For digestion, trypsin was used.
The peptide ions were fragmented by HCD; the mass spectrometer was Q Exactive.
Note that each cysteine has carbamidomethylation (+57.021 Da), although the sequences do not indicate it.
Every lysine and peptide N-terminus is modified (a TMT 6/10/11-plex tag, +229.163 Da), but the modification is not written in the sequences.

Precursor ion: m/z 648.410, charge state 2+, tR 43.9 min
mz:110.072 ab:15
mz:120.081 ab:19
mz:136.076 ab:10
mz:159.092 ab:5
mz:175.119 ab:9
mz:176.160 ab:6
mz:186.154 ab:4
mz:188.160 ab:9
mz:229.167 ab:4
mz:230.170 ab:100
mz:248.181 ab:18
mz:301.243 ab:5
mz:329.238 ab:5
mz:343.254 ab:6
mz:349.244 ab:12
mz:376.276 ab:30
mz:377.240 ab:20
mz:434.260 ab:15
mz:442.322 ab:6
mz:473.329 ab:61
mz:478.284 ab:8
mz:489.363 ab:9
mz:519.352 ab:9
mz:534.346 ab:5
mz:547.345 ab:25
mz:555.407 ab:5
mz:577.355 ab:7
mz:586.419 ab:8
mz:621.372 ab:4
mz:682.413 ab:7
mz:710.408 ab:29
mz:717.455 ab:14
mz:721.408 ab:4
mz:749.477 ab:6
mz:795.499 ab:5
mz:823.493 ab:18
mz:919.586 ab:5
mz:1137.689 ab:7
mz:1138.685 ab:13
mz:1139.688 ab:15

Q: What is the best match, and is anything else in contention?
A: FGLYLPK [99%]

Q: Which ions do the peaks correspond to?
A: [(120.081, "imm F"), (136.076, "imm Y"), (230.170, "cleaved tag"), (349.244, "a1"), (376.276, "y1"), (377.240, "b1"), (434.260, "b2"), (473.329, "y2"), (519.352, "a3"), (547.345, "b3"), (586.419, "y3"), (682.413, "a4"), (710.408, "b4"), (749.477, "y4"), (795.499, "a5"), (823.493, "b5"), (919.586, "y6")]